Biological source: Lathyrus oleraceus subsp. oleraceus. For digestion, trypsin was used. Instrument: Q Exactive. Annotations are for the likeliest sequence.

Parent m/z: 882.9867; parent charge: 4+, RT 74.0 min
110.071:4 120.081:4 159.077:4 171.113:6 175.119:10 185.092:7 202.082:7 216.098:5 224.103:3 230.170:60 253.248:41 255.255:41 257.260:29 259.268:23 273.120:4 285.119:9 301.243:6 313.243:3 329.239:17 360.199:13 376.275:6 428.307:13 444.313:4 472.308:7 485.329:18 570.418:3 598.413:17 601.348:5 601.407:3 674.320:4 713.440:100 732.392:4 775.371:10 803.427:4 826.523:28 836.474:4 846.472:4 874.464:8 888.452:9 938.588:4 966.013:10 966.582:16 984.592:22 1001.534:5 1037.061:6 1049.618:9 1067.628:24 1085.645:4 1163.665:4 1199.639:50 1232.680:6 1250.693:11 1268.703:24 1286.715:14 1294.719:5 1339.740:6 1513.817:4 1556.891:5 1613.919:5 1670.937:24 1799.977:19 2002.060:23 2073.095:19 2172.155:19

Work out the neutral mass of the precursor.
3527.918 Da, from (m/z − 1.00728) × 4.

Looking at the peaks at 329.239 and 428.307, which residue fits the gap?
The separation is 99.068, consistent with valine (V) at residue mass 99.068.

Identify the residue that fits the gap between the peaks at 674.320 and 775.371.
With a residue mass of 101.048, threonine (T) matches the gap of 101.051.

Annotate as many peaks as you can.
175.119 y1 +R, 360.199 y3 +GQ, 674.320 y6 +NAE, 775.371 y7 +T, 888.452 y8 +I, 1001.534 y9 +I, 1199.639 y11 +PT, 1556.891 y12 +K(tmt), 1613.919 y13 +G, 1670.937 y14 +G, 1799.977 y15 +E, 966.013 y16^2+ +M, 2002.060 y17 +A, 2073.095 y18 +A, 1037.061 y18^2+, 2172.155 y19 +V, 329.239 b1 +(tmt)-V, 428.307 b2 +V, 485.329 b3 +G, 598.413 b4 +I, 713.440 b5 +D, 826.523 b6 +L, 984.592 b8 +GT, 1085.645 b9 +T, 1286.715 b11 +NS, 966.582 b8-H2O, 1067.628 b9-H2O, 1268.703 b11-H2O, 1339.740 b12-H2O, 301.243 a1, 570.418 a4, 159.077 internal GT, 171.113 internal GI, 202.082 internal NS, 216.098 internal TN, 273.120 internal NSA, 472.308 internal GGK(tmt), 601.348 internal EGGK(tmt), 230.170 cleaved tag

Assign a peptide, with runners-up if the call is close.
(tmt)-VVGIDLGTTNSAVAAMEGGK(tmt)PTIITNAEGQR
Conf.: firm, 99%
Other possibilities: -

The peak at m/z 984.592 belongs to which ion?
The signal at m/z 984.592 is annotated b8: the first 8 residues (VVGIDLGT), charge 1+.

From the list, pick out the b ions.
b1, b2, b3, b4, b5, b6, b8, b9 and b11.

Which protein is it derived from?
Stromal 70 kDa heat shock-related protein, chloroplastic (HSP70, Q02028, Pisum sativum), residues 70 to 100 (other genes whose proteins hold it: 1).